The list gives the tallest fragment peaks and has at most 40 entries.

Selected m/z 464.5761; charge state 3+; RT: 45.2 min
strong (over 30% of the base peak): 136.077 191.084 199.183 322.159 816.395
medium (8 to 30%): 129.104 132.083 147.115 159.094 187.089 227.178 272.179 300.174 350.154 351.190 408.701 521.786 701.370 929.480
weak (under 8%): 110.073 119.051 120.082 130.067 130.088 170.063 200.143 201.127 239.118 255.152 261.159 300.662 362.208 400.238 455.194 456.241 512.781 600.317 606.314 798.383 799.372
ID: YWLIDTHTTNK, near certain, 99%
Mods: none
Molecular formula: C64H94N16O19
Precursor error: +13.2 ppm
Matched intensity: 79%
Bonds covered: 8 of 10
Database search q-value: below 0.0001
Species: Leuconostoc gelidum
Precursor neutral mass: 1390.706 Da
Peak identities: 147.115 = y1; 261.159 = y2; 362.208 = y3; 600.317 = y5; 300.662 = y5^2+; 701.370 = y6; 351.190 = y6^2+; 816.395 = y7; 408.701 = y7^2+; 929.480 = y8; 521.786 = y9^2+; 350.154 = b2; 129.104 = y1-H2O; 130.088 = y1-NH3; 798.383 = y7-H2O; 799.372 = y7-NH3; 456.241 = y8-H2O^2+; 512.781 = y9-H2O^2+; 606.314 = y10-NH3^2+; 322.159 = a2; 199.183 = internal LI-CO; 227.178 = internal LI; 239.118 = internal TH; 272.179 = internal WL-CO; 300.174 = internal WL; 455.194 = internal DTHT; 110.073 = Imm-H; 136.077 = Imm-Y; 159.094 = Imm-W

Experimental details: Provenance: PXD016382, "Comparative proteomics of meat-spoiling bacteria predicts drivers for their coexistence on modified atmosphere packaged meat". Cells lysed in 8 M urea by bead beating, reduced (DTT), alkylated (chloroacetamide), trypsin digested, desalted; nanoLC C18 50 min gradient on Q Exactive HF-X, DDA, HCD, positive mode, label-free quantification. Experimental condition: material: bacterial cells; medium: meat simulation medium; time: exponential growth phase. The peptides result from digestion with trypsin. Fragmentation by HCD; spectra measured on Q Exactive HF-X.